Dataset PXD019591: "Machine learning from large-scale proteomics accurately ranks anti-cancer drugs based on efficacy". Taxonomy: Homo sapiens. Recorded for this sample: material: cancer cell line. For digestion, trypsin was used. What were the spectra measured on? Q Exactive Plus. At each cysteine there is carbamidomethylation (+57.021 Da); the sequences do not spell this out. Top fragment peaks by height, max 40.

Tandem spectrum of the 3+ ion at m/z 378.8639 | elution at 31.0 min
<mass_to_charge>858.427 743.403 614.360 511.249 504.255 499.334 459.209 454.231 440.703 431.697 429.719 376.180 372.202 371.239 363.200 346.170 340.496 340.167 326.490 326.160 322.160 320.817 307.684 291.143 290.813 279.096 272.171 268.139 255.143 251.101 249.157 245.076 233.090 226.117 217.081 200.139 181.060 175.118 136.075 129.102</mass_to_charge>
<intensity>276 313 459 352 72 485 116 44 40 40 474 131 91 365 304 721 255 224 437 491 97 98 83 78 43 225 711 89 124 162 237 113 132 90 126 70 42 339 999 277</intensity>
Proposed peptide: LYDEDKVPR (prob. 99%)
PTMs: none | Monoisotopic mass: 1133.5717 Da | Precursor error: -1.6 ppm | Intensity explained: 63% | Backbone bonds with an ion: 8 of 8 | Source protein: Acetyl-CoA carboxylase 1 (ACACA, Q13085) | Protein positions: 1274-1282 | Protein's organism: Homo sapiens | Measured neutral mass: 1133.570 Da | Cleavage: one end was not made by the enzyme | Residues whose order the peaks leave open: none
Assignments:
m/z 136.075: imm. Y
m/z 175.118: y_1
m/z 217.081: internal DE-CO
m/z 245.076: internal DE
m/z 249.157: a_2
m/z 251.101: internal YD-CO
m/z 255.143: y_2-NH3
m/z 272.171: y_2
m/z 279.096: internal YD
m/z 307.684: y_5++
m/z 363.200: y_6-H2O++
m/z 371.239: y_3
m/z 372.202: y_6++
m/z 429.719: y_7++
m/z 499.334: y_4
m/z 511.249: y_8++
m/z 614.360: y_5
m/z 743.403: y_6
m/z 858.427: y_7